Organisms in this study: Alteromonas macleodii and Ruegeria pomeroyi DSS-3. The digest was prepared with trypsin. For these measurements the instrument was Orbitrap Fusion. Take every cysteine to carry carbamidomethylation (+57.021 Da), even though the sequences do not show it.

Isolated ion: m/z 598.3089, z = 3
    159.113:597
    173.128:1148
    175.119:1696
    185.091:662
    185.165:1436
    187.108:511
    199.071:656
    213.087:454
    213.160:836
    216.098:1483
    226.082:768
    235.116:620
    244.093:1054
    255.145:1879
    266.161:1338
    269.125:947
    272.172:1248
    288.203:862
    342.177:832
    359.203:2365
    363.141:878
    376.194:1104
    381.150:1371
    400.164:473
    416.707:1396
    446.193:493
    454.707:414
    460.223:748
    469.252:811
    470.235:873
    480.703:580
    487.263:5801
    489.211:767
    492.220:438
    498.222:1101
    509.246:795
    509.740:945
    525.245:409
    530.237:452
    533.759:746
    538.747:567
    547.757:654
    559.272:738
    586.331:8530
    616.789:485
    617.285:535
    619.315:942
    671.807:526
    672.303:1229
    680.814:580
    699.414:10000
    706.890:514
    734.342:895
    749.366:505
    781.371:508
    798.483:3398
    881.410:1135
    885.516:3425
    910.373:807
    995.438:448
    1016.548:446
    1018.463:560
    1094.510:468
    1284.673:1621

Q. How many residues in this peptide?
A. Peptide length = 16 residues.

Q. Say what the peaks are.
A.
175.119: y1
272.172: y2
359.203: y3
487.263: y4
586.331: y5
699.414: y6
798.483: y7
885.516: y8
1016.548: y9
1284.673: y12
706.890: y13^2+
244.093: b2
381.150: b3
509.246: b4
454.707: b8^2+
995.438: b9
498.222: b9^2+
1094.510: b10
547.757: b10^2+
255.145: y2-17
342.177: y3-17
469.252: y4-18
470.235: y4-17
226.082: b2-18
363.141: b3-18
492.220: b4-17
446.193: b8-17^2+
538.747: b10-18^2+
216.098: a2
159.113: int(SV-28)
185.091: int(SP)
185.165: int(VL-28)
187.108: int(SV)
213.160: int(VL)
266.161: int(HK)
269.125: int(PGN)
400.164: int(PGNM)

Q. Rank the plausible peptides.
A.
#1 NEHKPGNMSVLVQSPR | very strong, 99%

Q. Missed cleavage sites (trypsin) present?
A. Missed sites: 0.

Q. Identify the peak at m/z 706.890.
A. That peak, m/z 706.890, is y13^2+: the last 13 residues (KPGNMSVLVQSPR), charge 2+.

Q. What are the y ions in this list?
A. y1, y2, y3, y4, y5, y6, y7, y8, y9, y12 and y13.